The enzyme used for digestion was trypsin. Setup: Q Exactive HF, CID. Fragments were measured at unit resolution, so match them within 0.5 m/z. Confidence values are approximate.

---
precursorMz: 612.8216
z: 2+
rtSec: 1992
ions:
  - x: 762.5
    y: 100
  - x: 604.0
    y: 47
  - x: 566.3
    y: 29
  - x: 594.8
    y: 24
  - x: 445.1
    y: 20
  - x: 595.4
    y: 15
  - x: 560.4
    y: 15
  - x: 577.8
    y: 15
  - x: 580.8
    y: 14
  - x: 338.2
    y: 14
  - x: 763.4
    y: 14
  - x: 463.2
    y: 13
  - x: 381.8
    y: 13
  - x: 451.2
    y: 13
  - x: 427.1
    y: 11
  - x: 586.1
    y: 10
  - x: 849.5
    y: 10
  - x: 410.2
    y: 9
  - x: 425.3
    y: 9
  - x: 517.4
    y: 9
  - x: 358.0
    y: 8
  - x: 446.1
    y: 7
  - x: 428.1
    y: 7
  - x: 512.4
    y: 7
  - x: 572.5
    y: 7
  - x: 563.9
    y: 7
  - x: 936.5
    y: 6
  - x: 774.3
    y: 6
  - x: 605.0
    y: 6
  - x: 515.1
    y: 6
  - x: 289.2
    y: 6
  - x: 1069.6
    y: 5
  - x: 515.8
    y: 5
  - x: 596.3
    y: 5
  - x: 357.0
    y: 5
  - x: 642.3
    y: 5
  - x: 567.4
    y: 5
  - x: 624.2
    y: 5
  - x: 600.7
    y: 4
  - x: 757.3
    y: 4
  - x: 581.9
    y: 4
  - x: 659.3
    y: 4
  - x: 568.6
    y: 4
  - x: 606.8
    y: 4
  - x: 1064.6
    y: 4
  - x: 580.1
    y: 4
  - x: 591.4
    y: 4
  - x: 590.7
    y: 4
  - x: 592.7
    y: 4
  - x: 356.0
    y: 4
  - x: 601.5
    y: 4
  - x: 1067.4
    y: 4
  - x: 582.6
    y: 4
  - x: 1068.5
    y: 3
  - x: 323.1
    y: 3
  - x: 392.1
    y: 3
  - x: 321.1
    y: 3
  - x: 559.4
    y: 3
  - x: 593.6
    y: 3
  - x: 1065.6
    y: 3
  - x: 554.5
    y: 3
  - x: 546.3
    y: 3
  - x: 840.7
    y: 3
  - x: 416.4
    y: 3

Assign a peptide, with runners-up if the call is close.
SNSSSPVDK[+304.2071]
Est. probability: 0.99

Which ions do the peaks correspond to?
m/z 762.5: y4
m/z 604.0: prec-H2O^2
m/z 566.3: y2
m/z 445.1: b5-H2O
m/z 560.4: b6 or y8-H2O^2
m/z 763.4: y4+i
m/z 463.2: b5
m/z 381.8: y4^2
m/z 451.2: y1
m/z 849.5: y5
m/z 425.3: y5^2
m/z 358.0: b4-H2O
m/z 936.5: y6
m/z 774.3: b8
m/z 289.2: b3
m/z 642.3: b7-NH3
m/z 567.4: y2+i
m/z 757.3: b8-NH3
m/z 659.3: b7

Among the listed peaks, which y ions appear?
y1, y2, y4, y5 and y6.

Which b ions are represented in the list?
b3, b5, b7 and b8.

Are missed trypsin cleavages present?
None.

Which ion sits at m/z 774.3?
Ion: b8. m/z: 774.3. Corresponds to the first 8 residues (SNSSSPVD), charge 1+.